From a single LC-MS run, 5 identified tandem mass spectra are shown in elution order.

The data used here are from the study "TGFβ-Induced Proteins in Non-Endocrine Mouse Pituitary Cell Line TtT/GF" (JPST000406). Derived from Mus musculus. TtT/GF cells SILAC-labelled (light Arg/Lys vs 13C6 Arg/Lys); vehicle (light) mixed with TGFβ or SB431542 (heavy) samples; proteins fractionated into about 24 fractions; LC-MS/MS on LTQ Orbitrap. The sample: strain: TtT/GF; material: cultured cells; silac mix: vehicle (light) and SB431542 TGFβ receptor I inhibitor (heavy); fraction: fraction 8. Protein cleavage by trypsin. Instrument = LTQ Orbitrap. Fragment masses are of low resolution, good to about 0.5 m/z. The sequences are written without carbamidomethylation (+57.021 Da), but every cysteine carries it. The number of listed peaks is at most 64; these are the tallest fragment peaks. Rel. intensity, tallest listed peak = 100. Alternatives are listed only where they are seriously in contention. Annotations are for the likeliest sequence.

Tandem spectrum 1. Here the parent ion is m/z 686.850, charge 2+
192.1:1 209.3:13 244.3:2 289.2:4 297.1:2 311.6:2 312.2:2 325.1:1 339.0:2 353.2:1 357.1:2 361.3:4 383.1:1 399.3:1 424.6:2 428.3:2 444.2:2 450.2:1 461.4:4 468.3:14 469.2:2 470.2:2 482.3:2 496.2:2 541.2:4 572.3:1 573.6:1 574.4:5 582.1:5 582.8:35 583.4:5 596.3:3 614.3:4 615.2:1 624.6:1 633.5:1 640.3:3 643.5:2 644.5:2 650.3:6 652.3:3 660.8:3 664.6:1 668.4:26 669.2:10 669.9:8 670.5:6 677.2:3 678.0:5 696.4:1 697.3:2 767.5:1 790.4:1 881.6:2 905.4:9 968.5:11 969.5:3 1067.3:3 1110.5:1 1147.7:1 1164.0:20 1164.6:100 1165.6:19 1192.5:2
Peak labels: y4 (468.3), y5 +D (583.4), y9 (968.5), y11 +PV (1164.6), y11^2+ (582.8), b2 +AH (209.3), b7 (677.2), b9 +ID (905.4), b12 +GTE (1192.5), b3-NH3 (289.2), prec-H2O^2+ (678.0), y4 isotope (469.2), y9 isotope (969.5), y11 isotope (1165.6)
Interpretation: AHPVSNAIDGTER(+6) - very strong
Modified residues: a heavy SILAC label on R13 | Calculated monoisotopic mass: 1371.6838 Da | Order taken from the database: A1-H2, P3-V4, S5-A7, G10-E12

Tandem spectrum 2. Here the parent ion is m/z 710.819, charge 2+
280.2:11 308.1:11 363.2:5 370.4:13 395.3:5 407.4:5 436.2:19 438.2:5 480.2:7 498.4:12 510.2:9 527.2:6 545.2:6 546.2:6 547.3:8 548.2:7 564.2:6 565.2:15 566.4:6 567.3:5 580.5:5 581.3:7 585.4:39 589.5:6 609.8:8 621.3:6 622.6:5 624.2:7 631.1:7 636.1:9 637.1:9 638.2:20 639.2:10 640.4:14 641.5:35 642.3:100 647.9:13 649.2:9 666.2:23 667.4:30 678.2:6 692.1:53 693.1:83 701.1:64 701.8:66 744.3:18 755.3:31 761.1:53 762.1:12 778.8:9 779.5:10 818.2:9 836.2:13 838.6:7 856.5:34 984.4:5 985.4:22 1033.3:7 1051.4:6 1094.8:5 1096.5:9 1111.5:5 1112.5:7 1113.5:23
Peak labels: y4 (498.4), y5 +S (585.4), y6 +G (642.3), y7 +I (755.3), y8 +T (856.5), y9 +E (985.4), y10 +Q (1113.5), b2 +CF (308.1), b3 +Q (436.2), b4 +E (565.2), b5 +T (666.2), b7 +IG (836.2), b9 +SQ (1051.4), y4-H2O (480.2), y6-H2O (624.2), y10-NH3 (1096.5), b4-H2O (547.3), b5-NH3 (649.2), b9-H2O (1033.3), a2 (280.2), a5 (638.2), prec-H2O^2+ (701.8)
Interpretation: CFQETIGSQCGK(+6) - very strong
Modified residues: a heavy SILAC label on K12 | Calculated monoisotopic mass: 1419.6218 Da | Order taken from the database: C1-F2, C10-K12

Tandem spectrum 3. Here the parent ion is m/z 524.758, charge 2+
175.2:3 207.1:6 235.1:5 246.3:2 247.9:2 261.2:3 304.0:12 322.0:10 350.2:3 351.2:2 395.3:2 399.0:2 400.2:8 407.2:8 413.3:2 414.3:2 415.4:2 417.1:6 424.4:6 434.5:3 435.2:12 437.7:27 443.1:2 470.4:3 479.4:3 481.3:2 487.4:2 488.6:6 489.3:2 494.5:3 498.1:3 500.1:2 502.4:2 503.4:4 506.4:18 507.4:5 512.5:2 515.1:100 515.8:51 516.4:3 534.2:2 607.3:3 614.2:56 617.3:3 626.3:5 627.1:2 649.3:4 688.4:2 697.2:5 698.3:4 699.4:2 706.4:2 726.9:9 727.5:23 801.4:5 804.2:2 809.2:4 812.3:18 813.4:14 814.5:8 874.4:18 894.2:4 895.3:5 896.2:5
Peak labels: y3 +CSK(+6) (400.2), y4 +D (515.1), y5 +V (614.2), y6 +L (727.5), y7 +F (874.4), y7^2+ (437.7), b3 +SSF (322.0), b4 +L (435.2), b5 +V (534.2), b6 +D (649.3), b7 +C (809.2), b8 +S (896.2), y4-NH3 (498.1), b3-H2O (304.0), b4-H2O (417.1), prec-H2O^2+ (515.8)
Interpretation: SSFLVDCSK(+6) - very strong
Modified residues: a heavy SILAC label on K9 | Calculated monoisotopic mass: 1047.5002 Da | Order taken from the database: none

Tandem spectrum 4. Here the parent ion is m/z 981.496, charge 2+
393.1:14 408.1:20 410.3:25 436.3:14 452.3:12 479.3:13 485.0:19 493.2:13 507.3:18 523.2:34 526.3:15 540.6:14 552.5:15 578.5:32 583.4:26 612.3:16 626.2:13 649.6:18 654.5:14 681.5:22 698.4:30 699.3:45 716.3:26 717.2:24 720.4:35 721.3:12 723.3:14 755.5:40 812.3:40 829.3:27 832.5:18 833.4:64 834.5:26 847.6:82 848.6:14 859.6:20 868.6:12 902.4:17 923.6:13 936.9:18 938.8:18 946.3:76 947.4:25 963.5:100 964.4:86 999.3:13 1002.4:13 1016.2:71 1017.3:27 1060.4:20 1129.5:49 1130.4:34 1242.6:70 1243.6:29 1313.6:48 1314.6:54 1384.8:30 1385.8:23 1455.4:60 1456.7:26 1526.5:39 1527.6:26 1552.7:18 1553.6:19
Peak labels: y3 +CPK(+6) (410.3), y6 +TED (755.5), y7 +F (902.4), y8 +N (1016.2), y9 +I (1129.5), y10 +L (1242.6), y11 +A (1313.6), y12 +A (1384.8), y13 +A (1455.4), y14 +A (1526.5), y15^2+ +H (832.5), b4 (436.3), b5 +A (507.3), b6 +A (578.5), b8 +AA (720.4), b9 +L (833.4), b10 +I (946.3), b11 +N (1060.4), b15 (1552.7), y3-NH3 (393.1), y8-NH3 (999.3), a5 (479.3), b8 isotope (721.3), b9 isotope (834.5), b10 isotope (947.4), y8 isotope (1017.3), y9 isotope (1130.4), y10 isotope (1243.6), y12 isotope (1385.8), y14 isotope (1527.6), b15 isotope (1553.6)
Interpretation: VQAHAAAALINFTEDCPK(+6) - very strong
Modified residues: a heavy SILAC label on K18 | Calculated monoisotopic mass: 1960.9772 Da | Order taken from the database: V1-A3, T13-D15, C16-K18

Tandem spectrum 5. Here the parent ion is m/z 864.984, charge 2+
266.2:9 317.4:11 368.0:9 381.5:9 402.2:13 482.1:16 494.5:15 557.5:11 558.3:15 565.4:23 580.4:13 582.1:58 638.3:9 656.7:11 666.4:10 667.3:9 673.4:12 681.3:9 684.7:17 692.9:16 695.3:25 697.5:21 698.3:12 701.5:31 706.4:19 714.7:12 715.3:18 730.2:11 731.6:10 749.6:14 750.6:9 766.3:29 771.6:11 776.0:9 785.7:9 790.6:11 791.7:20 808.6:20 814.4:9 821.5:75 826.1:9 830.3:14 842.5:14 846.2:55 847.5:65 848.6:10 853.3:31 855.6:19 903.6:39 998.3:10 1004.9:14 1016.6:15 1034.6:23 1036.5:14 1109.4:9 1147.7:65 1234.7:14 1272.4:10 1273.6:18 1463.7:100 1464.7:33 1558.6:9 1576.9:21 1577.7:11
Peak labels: y2 +IK(+6) (266.2), y5 +SND (582.1), y7 +AL (766.3), y8 +H (903.6), y9 +L (1016.6), y11 +EQ (1273.6), y12^2+ +Q (701.5), y14^2+ +LL (814.4), b9 (1034.6), b10 +L (1147.7), b11 +S (1234.7), b13 +ND (1463.7), b14 +I (1576.9), y6 or b6-H2O (695.3), b13 isotope (1464.7)
Interpretation: TLLQEQLHALSNDIK(+6) - very strong
Modified residues: a heavy SILAC label on K15 | Calculated monoisotopic mass: 1727.9513 Da | Order taken from the database: E5-Q6, N12-D13